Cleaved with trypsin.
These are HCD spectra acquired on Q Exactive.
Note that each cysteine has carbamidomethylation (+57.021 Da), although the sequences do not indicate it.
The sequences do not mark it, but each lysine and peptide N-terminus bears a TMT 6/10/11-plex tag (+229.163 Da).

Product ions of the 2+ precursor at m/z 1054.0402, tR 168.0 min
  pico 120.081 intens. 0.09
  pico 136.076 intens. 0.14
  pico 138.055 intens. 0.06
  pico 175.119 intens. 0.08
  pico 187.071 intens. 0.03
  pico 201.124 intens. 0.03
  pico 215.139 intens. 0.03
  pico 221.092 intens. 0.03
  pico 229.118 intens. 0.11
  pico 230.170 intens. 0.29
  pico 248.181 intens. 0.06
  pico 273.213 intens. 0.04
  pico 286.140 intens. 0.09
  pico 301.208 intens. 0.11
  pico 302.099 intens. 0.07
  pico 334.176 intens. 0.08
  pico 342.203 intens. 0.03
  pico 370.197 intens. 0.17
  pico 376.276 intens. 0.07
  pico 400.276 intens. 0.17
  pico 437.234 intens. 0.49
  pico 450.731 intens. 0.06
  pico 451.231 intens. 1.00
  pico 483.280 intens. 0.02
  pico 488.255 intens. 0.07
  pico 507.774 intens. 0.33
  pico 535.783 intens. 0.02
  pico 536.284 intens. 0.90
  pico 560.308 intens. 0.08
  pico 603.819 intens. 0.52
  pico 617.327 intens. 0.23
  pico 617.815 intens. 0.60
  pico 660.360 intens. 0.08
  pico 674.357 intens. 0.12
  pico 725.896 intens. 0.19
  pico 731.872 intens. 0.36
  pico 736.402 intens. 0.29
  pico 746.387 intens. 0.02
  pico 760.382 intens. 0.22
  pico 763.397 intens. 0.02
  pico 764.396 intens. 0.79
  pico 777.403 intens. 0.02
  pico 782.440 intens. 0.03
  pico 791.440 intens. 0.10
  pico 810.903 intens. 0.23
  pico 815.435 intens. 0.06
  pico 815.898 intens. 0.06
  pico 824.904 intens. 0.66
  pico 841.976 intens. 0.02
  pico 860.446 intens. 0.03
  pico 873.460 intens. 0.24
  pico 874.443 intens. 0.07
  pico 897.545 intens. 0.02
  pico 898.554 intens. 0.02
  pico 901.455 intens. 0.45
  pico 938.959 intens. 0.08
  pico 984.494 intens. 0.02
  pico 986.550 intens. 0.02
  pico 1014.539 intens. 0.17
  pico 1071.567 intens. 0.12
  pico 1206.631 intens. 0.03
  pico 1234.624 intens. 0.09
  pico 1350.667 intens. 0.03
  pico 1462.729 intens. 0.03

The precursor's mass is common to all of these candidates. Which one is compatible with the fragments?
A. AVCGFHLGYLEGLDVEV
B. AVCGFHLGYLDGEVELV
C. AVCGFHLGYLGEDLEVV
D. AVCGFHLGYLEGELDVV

B fits best. Count the b and y ions that match: 15 for A, 19 for B, 16 for C and 15 for D.

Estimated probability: 99%
Identified fragments: 536.28: b8^2, 764.40: b5, 824.90: b13^2, 617.82: b9^2, 901.46: b6, 731.87: b11^2, 230.17: whole tag, 736.40: a5, 873.46: y8, 617.33: b4, 1014.54: b7, 400.28: b2, 136.08: imm Y, 674.36: b10^2, 1071.57: b8, 229.12: internal LD, 301.21: b1, 120.08: imm F, 286.14: internal LDG, 1234.62: b9, 938.96: b15^2, 334.18: internal LGY, 560.31: b3, 874.44: b14^2, 302.10: internal DGE, 815.90: b13-H2O^2, 273.21: a1, 187.07: internal GE, 1206.63: y11, 342.20: y3-H2O, 221.09: internal GY, 201.12: internal LD-CO, 1462.73: b11, 986.55: a7, 746.39: b5-H2O